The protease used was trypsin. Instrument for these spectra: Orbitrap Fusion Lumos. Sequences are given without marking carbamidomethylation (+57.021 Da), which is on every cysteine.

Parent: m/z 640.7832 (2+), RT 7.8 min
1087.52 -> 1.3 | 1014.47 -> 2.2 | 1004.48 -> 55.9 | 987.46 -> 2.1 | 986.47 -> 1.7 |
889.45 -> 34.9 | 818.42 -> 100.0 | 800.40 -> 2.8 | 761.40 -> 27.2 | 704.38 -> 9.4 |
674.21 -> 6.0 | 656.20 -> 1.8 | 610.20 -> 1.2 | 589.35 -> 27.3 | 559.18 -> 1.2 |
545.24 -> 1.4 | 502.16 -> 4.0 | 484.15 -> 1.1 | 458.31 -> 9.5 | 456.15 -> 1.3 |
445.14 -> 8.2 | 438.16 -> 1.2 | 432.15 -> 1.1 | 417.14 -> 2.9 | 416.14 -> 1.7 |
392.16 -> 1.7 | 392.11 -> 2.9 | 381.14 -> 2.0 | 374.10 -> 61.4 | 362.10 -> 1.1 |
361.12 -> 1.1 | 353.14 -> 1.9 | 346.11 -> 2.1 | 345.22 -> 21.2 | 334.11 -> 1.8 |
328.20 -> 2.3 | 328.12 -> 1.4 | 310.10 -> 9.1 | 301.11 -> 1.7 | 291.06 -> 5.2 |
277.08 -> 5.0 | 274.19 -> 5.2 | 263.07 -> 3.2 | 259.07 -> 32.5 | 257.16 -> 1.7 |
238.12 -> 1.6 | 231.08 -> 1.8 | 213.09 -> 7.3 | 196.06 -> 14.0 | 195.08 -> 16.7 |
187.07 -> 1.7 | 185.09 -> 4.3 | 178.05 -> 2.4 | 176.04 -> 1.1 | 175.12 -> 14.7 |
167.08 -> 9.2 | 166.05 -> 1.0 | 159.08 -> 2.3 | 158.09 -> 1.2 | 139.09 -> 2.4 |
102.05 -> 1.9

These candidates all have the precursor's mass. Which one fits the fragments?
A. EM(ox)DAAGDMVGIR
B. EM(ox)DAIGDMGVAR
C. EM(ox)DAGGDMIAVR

Choose C, EM(ox)DAGGDMIAVR. b and y ions that find a matching peak: 7 for A, 7 for B and 12 for C.

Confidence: very strong, 99%
Interpreted peaks:
175.12 y1 +R
274.19 y2 +V
345.22 y3 +A
458.31 y4 +I
589.35 y5 +M
704.38 y6 +D
761.40 y7 +G
818.42 y8 +G
889.45 y9 +A
1004.48 y10 +D
277.08 b2 +EM(ox)
392.11 b3 +D
158.09 y1-NH3
257.16 y2-NH3
328.20 y3-NH3
800.40 y8-H2O
986.47 y10-H2O
987.46 y10-NH3
1087.52 y11-CH4SO
213.09 b2-CH4SO
259.07 b2-H2O
328.12 b3-CH4SO
374.10 b3-H2O
445.14 b4-H2O
502.16 b5-H2O
559.18 b6-H2O
674.21 b7-H2O
102.05 a1
159.08 int(DA-CO)
187.07 int(DA)
263.07 int(M(ox)D)
301.11 int(DAGG)
334.11 int(M(ox)DA)
361.12 int(GGDM)